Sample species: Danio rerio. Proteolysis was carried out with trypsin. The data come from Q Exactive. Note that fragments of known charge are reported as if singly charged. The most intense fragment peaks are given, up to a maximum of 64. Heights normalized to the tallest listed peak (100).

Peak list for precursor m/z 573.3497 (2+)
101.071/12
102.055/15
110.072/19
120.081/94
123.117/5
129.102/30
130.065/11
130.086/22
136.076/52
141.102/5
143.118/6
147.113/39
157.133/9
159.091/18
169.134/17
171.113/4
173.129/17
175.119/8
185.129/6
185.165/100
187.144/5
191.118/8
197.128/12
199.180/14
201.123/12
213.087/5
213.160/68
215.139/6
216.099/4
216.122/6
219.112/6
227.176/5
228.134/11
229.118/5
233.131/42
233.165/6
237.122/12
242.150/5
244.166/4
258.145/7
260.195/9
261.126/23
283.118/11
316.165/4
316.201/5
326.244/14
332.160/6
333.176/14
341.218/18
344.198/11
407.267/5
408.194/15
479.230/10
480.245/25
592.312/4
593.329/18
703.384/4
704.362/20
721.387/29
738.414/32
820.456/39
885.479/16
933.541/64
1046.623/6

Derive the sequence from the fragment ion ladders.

The precursor ion at m/z 573.3497 carries charge 2+, so its neutral mass is 1144.685 Da.

y-ion series, C-terminus onward, starting at 19.018 (water plus a proton):
y1 147.113: +128.095 = K
y ion 333.176: +186.063 = possibly W, or A + D, or E + G
y ion 480.245: +147.069 = F
y ion 593.329: +113.084 = L/I
y ion 721.387: +128.058 = Q
y ion 820.456: +99.069 = V
y ion 933.541: +113.085 = L/I
y ion 1046.623: +113.082 = L/I
From the last y ion to the whole peptide (MH+): 99.07 = V

b series from the N-terminal end, starting value H+ (1.007):
b2 213.160: +212.153 = possibly L/I + V
b3 326.244: +113.084 = L/I

That gives VLLVQLF<186.063>K; these steps do not settle the rest. L stands for leucine or isoleucine, which have the same mass.

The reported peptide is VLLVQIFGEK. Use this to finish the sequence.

- GE: calculated 186.064, observed 186.063
Peptide mass: 1144.686 Da (calculated).

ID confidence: confident, 99%
Fragment assignments: [(101.071, "imm Q"), (102.055, "imm E"), (120.081, "imm F"), (129.102, "y1-H2O"), (130.086, "y1-NH3"), (147.113, "y1"), (185.165, "a2"), (199.180, "internal LL-CO"), (213.160, "b2"), (227.176, "internal LL"), (228.134, "internal VQ"), (242.150, "internal QI"), (258.145, "y2-H2O"), (326.244, "b3"), (333.176, "y3"), (341.218, "internal LVQ"), (480.245, "y4"), (593.329, "y5"), (704.362, "y6-NH3"), (721.387, "y6"), (820.456, "y7"), (933.541, "y8"), (1046.623, "y9")]